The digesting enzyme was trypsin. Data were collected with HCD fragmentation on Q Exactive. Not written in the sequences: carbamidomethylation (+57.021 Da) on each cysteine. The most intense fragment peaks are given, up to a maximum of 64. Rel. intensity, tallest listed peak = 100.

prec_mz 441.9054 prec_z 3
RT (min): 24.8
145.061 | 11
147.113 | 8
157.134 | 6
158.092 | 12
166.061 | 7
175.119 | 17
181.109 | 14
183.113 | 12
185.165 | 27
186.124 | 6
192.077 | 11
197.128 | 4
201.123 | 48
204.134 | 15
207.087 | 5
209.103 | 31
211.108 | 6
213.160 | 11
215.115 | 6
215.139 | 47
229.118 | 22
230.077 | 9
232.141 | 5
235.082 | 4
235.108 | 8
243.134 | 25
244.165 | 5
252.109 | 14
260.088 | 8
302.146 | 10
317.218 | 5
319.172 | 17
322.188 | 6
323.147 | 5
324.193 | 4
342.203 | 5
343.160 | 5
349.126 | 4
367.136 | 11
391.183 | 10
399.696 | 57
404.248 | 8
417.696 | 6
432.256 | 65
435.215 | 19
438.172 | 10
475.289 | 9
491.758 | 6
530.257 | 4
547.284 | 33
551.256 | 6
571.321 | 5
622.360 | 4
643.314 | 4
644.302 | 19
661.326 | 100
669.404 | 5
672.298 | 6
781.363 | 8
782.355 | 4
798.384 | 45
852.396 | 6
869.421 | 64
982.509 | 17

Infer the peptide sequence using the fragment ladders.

The precursor ion at m/z 441.9054 carries charge 3+, so its neutral mass is 1322.694 Da.

We read the y series from the C-terminus, starting from water plus a proton (19.018):
y1 175.119: +156.101 = R
y2 232.141: +57.022 = G
y3 319.172: +87.031 = S
y4 432.256: +113.084 = L/I
y5 547.284: +115.028 = D
y6 661.326: +114.042 = N
y7 798.384: +137.058 = H
y8 869.421: +71.037 = A
y9 982.509: +113.088 = L/I
From the last y ion up to MH+: 341.19 = a stretch of undetermined residues

b series (read from the N-terminus; start 1.007, a proton):
b2 243.134: +242.127 = a gap that could be E + L/I, or K + N
b3 342.203: +99.069 = V

What the steps support is <gap 242.127>VLAHNDLSGR; they leave the rest open. Read L as L or I.

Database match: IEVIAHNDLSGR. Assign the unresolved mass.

242.127 Da is IE, whose residues add up to 242.127.
Calculated mass 1322.694 Da; observed 1322.694 Da.

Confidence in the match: 0.99
Labelled peaks:
ion	m/z
y1	175.119
y2	232.141
y3	319.172
y4	432.256
y5	547.284
y6	661.326
y7	798.384
y7^2+	399.696
y8	869.421
y8^2+	435.215
y9	982.509
y9^2+	491.758
b2	243.134
b3	342.203
y1-NH3	158.092
y2-NH3	215.115
y3-NH3	302.146
y5-NH3	530.257
y6-H2O	643.314
y6-NH3	644.302
y7-NH3	781.363
y7-NH3^2+	391.183
y8-NH3	852.396
b3-H2O	324.193
a2	215.139
int. SG	145.061
int. AH-CO	181.109
int. LS-H2O	183.113
int. VI-CO	185.165
int. LS	201.123
int. AH	209.103
int. EV-H2O	211.108
int. VI	213.160
int. EV	229.118
int. ND	230.077
int. HN	252.109
int. IAH	322.188
int. AHN	323.147
int. NDL	343.160
int. HND	367.136
int. AHND	438.172